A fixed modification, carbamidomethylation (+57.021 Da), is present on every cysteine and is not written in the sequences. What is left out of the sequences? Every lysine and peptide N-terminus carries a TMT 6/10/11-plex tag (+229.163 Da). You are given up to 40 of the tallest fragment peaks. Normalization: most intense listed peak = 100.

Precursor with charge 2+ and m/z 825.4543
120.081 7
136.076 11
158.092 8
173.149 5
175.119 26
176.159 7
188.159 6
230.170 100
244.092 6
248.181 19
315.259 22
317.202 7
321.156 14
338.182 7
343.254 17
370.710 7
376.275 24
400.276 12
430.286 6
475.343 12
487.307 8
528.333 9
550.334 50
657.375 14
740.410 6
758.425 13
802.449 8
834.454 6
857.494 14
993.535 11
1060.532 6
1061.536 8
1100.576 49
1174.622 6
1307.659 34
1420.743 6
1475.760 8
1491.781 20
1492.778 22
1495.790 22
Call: IGQETVQDIVYR, 99%
Mods: only the fixed ones | Elemental formula: C70[13C]4H121N18[15N]O23 | Mass error: -2.8 ppm | Share of listed intensity explained: 66% | Backbone bonds with an ion: 9 of 11 | Protein: Mediator of RNA polymerase II transcription subunit 30 (MED30, Q96HR3) | Position in protein: 36-47 | Protein's organism: Homo sapiens
Peak identities: 230.17 cleaved tag, 550.33 y4, 1100.58 b8, 1307.66 y11, 175.12 y1, 315.26 a1, 343.25 b1, 321.16 y2-17, 857.49 b6, 657.38 b4, 758.43 b5, 400.28 b2, 136.08 Y immonium, 993.54 y8, 528.33 b3, 158.09 y1-17, 338.18 y2, 740.41 b5-18, 244.09 internal QD

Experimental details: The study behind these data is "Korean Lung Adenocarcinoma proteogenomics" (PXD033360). The sample was taken from Homo sapiens. Cleaved with trypsin. The peptide ions were fragmented by HCD; the mass spectrometer was Q Exactive.